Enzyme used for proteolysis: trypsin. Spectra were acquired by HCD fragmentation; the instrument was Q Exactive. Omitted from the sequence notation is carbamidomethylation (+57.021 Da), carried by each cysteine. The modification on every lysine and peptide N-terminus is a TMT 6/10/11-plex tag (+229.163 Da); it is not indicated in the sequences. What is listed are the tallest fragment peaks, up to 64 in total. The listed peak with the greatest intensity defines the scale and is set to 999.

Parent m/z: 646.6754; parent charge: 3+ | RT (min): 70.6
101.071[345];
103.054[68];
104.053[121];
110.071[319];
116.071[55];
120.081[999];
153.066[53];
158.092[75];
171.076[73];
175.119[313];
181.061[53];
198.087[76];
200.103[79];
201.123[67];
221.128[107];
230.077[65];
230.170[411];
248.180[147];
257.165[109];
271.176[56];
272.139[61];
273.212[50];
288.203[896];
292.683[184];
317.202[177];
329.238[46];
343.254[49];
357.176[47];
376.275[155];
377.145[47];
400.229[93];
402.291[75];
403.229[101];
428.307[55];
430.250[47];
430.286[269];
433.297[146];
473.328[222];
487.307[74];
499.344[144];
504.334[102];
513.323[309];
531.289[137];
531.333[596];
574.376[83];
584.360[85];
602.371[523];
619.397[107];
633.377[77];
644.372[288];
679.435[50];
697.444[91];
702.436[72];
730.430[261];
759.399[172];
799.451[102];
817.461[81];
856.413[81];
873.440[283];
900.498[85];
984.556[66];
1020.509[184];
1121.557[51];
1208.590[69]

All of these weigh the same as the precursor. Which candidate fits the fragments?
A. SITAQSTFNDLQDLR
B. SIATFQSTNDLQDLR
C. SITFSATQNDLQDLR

SITAQSTFNDLQDLR, listed as A. Count of matched b and y ions: 16 for A, 10 for B and 10 for C.

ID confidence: 0.99
Fragment annotation:
immonium F 120.081
y2 288.203
b3 531.333
b4 602.371
cleaved tag 230.170
immonium Q 101.071
y1 175.119
b3-H2O 513.323
y5 644.372
y7 873.440
b2 430.286
b5 730.430
y8 1020.509
b1 317.202
y6 759.399
y4 531.289
b6-H2O 799.451
y3 403.229
b7-H2O 900.498
b4-H2O 584.360
a4 574.376
b6 817.461
y7-NH3 856.413
int. AQ 200.103
y1-NH3 158.092
a2 402.291
a5 702.436
y10 1208.590
int. ND 230.077
y2-NH3 271.176
y9 1121.557
int. FND 377.145
int. DLQ 357.176